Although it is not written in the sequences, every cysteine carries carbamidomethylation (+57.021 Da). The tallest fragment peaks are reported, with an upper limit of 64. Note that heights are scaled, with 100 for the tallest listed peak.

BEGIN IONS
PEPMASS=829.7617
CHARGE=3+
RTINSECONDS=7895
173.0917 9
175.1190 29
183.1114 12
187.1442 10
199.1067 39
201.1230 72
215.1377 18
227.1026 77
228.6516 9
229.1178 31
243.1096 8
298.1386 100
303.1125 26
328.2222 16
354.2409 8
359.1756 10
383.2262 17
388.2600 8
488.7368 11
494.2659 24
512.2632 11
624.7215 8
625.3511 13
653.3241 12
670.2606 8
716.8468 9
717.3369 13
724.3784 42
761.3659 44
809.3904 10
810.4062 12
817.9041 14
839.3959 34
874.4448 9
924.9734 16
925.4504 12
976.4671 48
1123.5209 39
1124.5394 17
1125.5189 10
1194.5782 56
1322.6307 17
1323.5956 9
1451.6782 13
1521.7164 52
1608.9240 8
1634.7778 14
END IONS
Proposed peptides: {"VEPEALTLLAQQAFHDAAFM[+15.9949]LR": "80%", "VEPEALTLLAQQAFHDASFMLR": "10%"}
Precursor neutral mass: 2486.263 Da
Assignments (first sequence): 175.1190 y1+, 187.1442 internal LT-CO, 199.1067 internal EP-CO, 201.1230 a2+, 215.1377 internal LT, 227.1026 internal EP, 229.1178 b2+, 298.1386 internal PEA, 328.2222 internal LTL, 488.7368 y8++, 625.3511 internal PEALTL, 716.8468 y12-H2O++, 717.3369 y12-NH3++, 724.3784 y6+, 761.3659 y13++, 809.3904 y14-NH3++, 817.9041 y14++, 839.3959 y7+, 874.4448 y15++, 924.9734 y16++, 976.4671 y8+, 1123.5209 y9+, 1194.5782 y10+, 1322.6307 y11+, 1521.7164 y13+

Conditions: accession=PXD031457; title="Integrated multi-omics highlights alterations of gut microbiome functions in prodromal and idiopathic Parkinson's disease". Conditions of this sample: organism: human gut metagenome; material: feces. The peptides result from digestion with trypsin. Analysis was carried out on Q Exactive HF.